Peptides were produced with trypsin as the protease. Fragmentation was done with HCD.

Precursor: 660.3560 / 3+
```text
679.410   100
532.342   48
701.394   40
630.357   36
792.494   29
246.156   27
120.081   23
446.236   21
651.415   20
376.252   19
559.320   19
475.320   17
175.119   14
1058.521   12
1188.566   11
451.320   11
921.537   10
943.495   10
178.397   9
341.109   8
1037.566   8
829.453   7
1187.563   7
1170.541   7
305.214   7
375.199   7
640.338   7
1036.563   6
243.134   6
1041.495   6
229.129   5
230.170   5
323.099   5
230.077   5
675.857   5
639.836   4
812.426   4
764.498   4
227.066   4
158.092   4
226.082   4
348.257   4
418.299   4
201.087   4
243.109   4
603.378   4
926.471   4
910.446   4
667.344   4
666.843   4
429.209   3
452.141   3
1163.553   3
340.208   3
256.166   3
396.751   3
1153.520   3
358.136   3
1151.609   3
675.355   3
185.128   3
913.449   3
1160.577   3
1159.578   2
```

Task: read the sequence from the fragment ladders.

The 3+ precursor ion, m/z 660.3560, has neutral mass 1978.046 Da.

From a start of water plus a proton (19.018), the y ions read from the C-terminal end:
y1 175.119: +156.101 = R
y2 246.156: +71.037 = A
y3 375.199: +129.043 = E
y4 446.236: +71.037 = A
y5 559.320: +113.084 = L/I
y6 630.357: +71.037 = A
y7 701.394: +71.037 = A
y8 829.453: +128.059 = Q
y9 943.495: +114.042 = N
y10 1058.521: +115.026 = D
y11 1187.563: +129.042 = E
From the final y ion to the full peptide (MH+): 791.49 = residues not identified by this step

The b series is read from the N-terminus and starts from a proton (1.007):
b1 376.252: +375.245 = A with the terminal +304.21
b2 475.320: +99.068 = V
b3 532.342: +57.022 = G
b4 679.410: +147.068 = F
b5 792.494: +113.084 = L/I
b6 921.537: +129.043 = E
b7 1036.563: +115.026 = D

The matching peptide is [TMTpro]-AVGFIEDNQAAIAEAR; 1978.044 Da is its calculated mass. The masses do not tell L from I, so that choice is not read from the ladders.

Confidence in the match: 0.99
Fragment annotation:
  120.081 imm(F)
  158.092 y1-NH3
  175.119 y1
  185.128 AI internal
  201.087 AE internal
  229.129 y2-NH3
  230.077 DN internal
  243.109 NQ internal
  243.134 IE internal
  246.156 y2
  256.166 AAI internal
  305.214 whole tag
  348.257 a1
  358.136 DNQ internal
  375.199 y3
  376.252 b1
  429.209 y4-NH3
  446.236 y4
  475.320 b2
  532.342 b3
  559.320 y5
  630.357 y6
  651.415 a4
  679.410 b4
  701.394 y7
  764.498 a5
  792.494 b5
  812.426 y8-NH3
  829.453 y8
  921.537 b6
  926.471 y9-NH3
  943.495 y9
  1036.563 b7
  1041.495 y10-NH3
  1058.521 y10
  1170.541 y11-NH3
  1187.563 y11